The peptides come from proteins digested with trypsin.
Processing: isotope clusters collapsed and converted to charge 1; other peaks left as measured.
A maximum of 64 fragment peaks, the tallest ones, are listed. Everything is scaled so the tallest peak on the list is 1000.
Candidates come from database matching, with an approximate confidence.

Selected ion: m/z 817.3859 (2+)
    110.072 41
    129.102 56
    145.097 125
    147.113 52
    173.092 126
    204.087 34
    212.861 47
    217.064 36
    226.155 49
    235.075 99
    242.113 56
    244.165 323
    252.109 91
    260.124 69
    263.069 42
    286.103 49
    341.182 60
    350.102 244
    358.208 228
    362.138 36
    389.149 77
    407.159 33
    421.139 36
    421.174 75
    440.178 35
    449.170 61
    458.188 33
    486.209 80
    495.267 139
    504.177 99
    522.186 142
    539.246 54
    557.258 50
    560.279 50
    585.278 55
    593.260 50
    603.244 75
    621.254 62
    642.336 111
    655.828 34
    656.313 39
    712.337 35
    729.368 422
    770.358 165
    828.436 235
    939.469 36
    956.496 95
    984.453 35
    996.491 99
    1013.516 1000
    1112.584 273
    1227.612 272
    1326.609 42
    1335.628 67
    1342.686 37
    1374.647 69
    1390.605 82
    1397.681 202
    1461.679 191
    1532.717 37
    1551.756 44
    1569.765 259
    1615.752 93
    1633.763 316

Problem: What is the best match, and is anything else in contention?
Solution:
* TASM[Oxidation]DVGQVSFHNPK 0.99

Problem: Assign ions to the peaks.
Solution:
147.113 → y1
244.165 → y2
358.208 → y3
495.267 → y4
642.336 → y5
729.368 → y6
828.436 → y7
956.496 → y8
1013.516 → y9
1112.584 → y10
1227.612 → y11
1374.647 → y12
1461.679 → y13
1532.717 → y14
173.092 → b2
260.124 → b3
407.159 → b4
522.186 → b5
621.254 → b6
1390.605 → b13
129.102 → y1-H2O
226.155 → y2-H2O
341.182 → y3-NH3
712.337 → y6-NH3
939.469 → y8-NH3
996.491 → y9-NH3
1397.681 → y13-CH4SO
242.113 → b3-H2O
389.149 → b4-H2O
458.188 → b5-CH4SO
504.177 → b5-H2O
557.258 → b6-CH4SO
603.244 → b6-H2O
1326.609 → b13-CH4SO
145.097 → a2
593.260 → a6
1633.763 → parent
217.064 → int. SM[Oxidation]-H2O
235.075 → int. SM[Oxidation]
252.109 → int. HN
263.069 → int. M[Oxidation]D
350.102 → int. SM[Oxidation]D
362.138 → int. M[Oxidation]DV
421.139 → int. ASM[Oxidation]D
449.170 → int. SM[Oxidation]DV
486.209 → int. SFHN
110.072 → immonium H